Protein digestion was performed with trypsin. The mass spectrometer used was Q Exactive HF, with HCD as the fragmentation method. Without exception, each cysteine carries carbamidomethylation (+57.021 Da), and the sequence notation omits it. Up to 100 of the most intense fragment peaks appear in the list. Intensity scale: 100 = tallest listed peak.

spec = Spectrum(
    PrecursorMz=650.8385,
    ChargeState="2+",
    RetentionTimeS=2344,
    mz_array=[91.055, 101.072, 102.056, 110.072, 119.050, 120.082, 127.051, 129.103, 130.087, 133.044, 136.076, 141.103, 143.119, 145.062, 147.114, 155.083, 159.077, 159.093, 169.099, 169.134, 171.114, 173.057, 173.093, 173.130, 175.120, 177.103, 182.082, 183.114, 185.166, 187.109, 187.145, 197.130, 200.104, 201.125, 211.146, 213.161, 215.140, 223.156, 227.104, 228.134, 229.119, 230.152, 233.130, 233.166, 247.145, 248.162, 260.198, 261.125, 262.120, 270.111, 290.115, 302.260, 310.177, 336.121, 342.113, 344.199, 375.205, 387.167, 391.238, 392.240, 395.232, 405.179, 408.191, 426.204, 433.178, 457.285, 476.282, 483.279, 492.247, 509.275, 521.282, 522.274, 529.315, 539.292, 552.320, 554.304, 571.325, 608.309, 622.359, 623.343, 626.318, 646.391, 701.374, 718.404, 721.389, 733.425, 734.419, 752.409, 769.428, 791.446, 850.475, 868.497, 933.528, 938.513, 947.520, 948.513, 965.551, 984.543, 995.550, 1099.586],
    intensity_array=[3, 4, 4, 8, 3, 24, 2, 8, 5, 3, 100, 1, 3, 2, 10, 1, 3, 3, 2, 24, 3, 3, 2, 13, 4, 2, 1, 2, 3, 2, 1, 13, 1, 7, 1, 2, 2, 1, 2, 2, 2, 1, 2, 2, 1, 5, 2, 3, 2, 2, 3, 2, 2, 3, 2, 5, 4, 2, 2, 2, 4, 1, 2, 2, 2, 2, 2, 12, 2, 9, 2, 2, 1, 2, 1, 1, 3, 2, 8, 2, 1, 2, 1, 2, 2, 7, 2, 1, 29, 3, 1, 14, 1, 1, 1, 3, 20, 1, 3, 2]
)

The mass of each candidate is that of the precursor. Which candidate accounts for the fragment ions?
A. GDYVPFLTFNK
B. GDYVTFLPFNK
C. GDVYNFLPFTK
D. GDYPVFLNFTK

D, peptide GDYPVFLNFTK.

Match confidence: 0.99
Ion assignments: [(120.082, "F immonium"), (129.103, "y1-H2O"), (130.087, "y1-NH3"), (136.076, "Y immonium"), (145.062, "a2"), (147.114, "y1"), (169.134, "int. PV-CO"), (173.057, "b2"), (197.130, "int. PV"), (228.134, "int. LN"), (230.152, "y2-H2O"), (233.130, "int. YP-CO"), (247.145, "int. VF"), (248.162, "y2"), (261.125, "int. YP"), (262.120, "int. NF"), (336.121, "b3"), (344.199, "int. PVF"), (375.205, "int. FLN"), (395.232, "y3"), (405.179, "a4"), (433.178, "b4"), (457.285, "int. PVFL"), (483.279, "y8(2+)"), (492.247, "y4-NH3"), (509.275, "y4"), (522.274, "int. FLNF"), (571.325, "int. PVFLN"), (622.359, "y5"), (752.409, "y6-NH3"), (769.428, "y6"), (868.497, "y7"), (965.551, "y8")]